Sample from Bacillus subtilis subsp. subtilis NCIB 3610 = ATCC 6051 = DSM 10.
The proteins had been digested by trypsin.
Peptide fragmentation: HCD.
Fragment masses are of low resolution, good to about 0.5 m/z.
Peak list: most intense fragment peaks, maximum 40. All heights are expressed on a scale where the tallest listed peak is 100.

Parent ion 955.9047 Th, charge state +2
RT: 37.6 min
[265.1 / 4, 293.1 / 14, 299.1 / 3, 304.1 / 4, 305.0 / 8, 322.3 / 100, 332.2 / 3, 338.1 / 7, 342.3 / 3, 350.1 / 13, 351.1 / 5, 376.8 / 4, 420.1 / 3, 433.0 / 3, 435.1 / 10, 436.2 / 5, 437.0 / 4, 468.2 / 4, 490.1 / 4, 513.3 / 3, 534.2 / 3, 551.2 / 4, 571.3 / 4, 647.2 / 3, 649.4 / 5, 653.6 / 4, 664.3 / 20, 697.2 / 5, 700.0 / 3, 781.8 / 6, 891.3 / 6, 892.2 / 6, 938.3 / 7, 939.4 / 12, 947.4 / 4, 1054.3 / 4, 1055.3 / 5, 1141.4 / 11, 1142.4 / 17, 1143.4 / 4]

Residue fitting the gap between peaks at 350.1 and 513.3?
The gap is 163.2, which matches tyrosine (Y), residue mass 163.1.

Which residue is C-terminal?
That is arginine (R).

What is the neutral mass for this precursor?
1909.795 Da. Working: subtract the proton mass 1.00728 from the m/z, then multiply by 2.

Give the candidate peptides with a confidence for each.
DAYYTGVSYGHFDMER
Est. probability: 99%

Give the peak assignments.
y2 at 304.1, y3 at 435.1, y5 at 697.2, y7 at 891.3, y8 at 1054.3, y9 at 1141.4, y9++ at 571.3, y11++ at 649.4, y12++ at 700.0, b3 at 350.1, b4 at 513.3, b3-H2O at 332.2, a3 at 322.3

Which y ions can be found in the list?
y2, y3, y5, y7, y8, y9, y11 and y12.

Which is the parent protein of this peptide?
Uncharacterized protein YwfO (ywfO, P39651), residues 181 to 196.